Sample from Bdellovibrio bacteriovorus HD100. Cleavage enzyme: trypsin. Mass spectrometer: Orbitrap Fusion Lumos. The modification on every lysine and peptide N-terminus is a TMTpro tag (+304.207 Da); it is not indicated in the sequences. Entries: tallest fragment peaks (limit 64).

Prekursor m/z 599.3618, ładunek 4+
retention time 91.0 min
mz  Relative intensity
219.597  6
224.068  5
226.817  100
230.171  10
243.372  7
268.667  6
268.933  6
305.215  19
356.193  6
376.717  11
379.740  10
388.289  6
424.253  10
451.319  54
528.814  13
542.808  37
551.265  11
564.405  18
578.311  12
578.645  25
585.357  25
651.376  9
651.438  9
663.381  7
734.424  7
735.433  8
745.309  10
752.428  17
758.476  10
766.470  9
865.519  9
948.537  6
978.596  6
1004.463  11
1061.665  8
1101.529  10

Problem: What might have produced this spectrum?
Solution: QFATLINAGIPVVDSLK (confidence 99%)

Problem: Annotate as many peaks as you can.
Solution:
451.319,y1
305.215,tag ion
564.405,y2
752.428,b4
766.470,y4
865.519,b5
651.438,y3
651.376,b3
1061.665,y7
734.424,b4-H2O
978.596,b6
356.193,int(INAG)

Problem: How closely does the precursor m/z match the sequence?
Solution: Calculation gives m/z 599.3618, hence an error of +0.1 ppm.

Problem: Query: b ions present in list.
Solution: b3, b4, b5 and b6.

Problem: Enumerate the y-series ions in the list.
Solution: y1, y2, y3, y4 and y7.

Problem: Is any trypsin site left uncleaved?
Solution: None were missed.